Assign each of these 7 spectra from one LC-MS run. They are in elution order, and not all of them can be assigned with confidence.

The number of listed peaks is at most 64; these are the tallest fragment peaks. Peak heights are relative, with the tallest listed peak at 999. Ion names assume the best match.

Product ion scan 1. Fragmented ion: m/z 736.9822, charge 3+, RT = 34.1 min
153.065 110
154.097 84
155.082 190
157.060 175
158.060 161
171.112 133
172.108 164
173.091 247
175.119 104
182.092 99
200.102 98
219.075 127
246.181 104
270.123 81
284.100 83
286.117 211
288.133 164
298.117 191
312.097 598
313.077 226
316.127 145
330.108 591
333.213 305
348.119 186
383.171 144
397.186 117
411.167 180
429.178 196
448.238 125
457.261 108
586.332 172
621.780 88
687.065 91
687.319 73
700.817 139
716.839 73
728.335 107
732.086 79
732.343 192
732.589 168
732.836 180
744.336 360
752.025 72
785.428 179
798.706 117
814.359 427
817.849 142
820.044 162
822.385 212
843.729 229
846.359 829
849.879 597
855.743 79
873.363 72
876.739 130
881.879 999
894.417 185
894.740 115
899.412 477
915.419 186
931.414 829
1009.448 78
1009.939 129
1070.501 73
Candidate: no reliable match

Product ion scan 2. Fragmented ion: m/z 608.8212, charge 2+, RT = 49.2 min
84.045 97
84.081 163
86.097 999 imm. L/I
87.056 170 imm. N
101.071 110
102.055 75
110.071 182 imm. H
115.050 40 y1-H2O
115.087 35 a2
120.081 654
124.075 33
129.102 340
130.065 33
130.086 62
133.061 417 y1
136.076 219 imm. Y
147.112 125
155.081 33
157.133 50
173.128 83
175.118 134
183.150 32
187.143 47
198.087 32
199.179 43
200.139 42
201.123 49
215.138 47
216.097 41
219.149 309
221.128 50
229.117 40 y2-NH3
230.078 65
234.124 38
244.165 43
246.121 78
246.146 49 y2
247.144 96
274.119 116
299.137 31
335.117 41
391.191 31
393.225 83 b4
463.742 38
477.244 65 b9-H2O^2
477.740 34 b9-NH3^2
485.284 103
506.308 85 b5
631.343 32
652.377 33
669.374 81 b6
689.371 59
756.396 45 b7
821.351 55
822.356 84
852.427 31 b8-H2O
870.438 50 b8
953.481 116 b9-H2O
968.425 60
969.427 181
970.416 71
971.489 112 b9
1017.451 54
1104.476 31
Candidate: AALHLYSNTLN
How sure: 99%
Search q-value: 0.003
Protein match: N-alpha-acetyltransferase 10 (NAA10, P41227)

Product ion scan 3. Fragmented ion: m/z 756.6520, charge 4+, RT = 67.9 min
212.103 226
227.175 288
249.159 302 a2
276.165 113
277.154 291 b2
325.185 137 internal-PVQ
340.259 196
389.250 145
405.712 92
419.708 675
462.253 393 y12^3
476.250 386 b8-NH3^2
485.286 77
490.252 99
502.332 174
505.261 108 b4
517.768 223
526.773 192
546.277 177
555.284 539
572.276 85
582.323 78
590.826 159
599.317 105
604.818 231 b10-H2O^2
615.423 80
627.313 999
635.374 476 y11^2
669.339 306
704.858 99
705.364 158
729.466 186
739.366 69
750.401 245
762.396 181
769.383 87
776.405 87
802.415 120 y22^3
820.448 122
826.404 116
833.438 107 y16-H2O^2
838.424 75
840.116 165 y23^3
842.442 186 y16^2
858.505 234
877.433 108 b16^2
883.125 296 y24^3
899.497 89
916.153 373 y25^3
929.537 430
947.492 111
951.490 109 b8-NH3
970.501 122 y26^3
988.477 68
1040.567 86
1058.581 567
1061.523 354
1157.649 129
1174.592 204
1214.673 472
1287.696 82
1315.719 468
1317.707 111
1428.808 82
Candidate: LYVELHRGEELGGGQDPVQLLSGFPRR selected as M+1
How sure: 90%
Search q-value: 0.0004
Protein match: UBX domain-containing protein 1 (UBXN1, Q04323)

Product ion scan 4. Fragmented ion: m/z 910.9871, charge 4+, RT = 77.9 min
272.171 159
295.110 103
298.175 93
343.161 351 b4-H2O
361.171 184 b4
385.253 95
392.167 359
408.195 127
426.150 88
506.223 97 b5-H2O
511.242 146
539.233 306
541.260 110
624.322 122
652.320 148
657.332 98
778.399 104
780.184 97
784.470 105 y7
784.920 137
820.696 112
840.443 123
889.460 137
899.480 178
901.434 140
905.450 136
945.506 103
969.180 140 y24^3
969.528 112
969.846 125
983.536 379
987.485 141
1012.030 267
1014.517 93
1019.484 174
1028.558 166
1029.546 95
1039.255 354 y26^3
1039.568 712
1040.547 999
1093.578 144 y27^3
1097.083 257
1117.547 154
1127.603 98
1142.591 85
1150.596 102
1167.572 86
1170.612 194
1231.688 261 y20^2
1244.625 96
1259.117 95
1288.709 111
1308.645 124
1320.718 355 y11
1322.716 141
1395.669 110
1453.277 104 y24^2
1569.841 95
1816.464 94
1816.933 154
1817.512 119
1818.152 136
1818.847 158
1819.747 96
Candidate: SSSVYPLSQDLPYVHIIYQKPYYLGPVVEKR selected as M+2
How sure: 60%

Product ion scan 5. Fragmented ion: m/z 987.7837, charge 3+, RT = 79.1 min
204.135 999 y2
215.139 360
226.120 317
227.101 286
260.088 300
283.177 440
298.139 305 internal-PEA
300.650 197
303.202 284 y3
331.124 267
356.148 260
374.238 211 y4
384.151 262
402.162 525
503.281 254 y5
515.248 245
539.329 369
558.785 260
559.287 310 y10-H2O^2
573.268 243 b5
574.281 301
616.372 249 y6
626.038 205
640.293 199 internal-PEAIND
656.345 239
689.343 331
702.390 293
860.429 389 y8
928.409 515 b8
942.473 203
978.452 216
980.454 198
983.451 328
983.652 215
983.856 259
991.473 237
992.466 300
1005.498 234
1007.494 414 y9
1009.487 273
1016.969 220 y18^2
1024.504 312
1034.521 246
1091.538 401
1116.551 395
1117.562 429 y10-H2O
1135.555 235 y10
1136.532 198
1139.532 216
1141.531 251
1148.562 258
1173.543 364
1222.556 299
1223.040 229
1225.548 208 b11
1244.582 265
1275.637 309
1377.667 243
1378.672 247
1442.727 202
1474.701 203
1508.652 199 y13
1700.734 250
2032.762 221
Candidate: ILQDCPEEPEAINDEEQFDEIEAVGK selected as M+1
How sure: 90%
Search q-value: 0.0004
Protein match: SEC14 domain and spectrin repeat-containing protein 1 (SESTD1, Q86VW0)

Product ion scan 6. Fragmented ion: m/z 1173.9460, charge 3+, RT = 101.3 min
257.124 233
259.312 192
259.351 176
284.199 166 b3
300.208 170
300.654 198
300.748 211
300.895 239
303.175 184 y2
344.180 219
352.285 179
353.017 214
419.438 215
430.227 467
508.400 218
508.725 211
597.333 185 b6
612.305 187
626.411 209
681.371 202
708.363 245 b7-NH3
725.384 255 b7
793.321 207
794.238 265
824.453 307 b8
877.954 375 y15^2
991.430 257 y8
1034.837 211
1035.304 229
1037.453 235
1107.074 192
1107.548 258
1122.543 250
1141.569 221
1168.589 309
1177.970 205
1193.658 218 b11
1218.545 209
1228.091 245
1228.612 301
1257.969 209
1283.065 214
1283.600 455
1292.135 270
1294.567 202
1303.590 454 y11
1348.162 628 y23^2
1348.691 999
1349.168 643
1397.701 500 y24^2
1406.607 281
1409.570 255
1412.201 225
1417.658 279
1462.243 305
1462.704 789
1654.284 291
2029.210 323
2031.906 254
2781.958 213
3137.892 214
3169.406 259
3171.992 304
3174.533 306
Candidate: LVAGQQQVLQQLAEEEPKLLAQLAQECQEQR selected as M+1
How sure: 90%
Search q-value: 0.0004
Protein match: 1-phosphatidylinositol 4,5-bisphosphate phosphodiesterase beta-3 (PLCB3, Q01970)

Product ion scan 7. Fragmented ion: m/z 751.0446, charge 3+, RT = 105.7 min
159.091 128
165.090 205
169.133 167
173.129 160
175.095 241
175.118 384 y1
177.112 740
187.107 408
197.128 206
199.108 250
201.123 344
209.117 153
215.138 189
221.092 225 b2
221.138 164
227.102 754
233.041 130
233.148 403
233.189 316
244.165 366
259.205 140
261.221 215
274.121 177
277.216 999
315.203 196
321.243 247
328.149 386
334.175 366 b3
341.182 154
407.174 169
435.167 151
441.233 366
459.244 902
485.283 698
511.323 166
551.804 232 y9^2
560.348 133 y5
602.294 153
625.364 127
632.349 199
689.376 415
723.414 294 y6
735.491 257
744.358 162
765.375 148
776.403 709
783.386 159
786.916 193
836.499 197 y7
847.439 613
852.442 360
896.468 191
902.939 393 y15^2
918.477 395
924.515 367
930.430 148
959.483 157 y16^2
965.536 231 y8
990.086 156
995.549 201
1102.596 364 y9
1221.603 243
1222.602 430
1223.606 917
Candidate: YGIICM[+15.9949]ED[-18.0106]LIHEIYTVGKR
How sure: 45%
Other possibilities: YGIICM[+15.9949]E[-18.0106]DLIHEIYTVGKR (confidence 40%)
Same sequence; the site is what is uncertain.
Protein match: Large ribosomal subunit protein uL30 (RPL7, P18124)

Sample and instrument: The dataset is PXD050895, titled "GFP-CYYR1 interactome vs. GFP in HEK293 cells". Species sampled: Homo sapiens. Recorded for this sample: strain: HEK293; material: cell lysate; extract: GFP-Trap affinity pull-down. Protein digestion was performed with trypsin. Spectra from Q Exactive HF-X, fragmentation method HCD.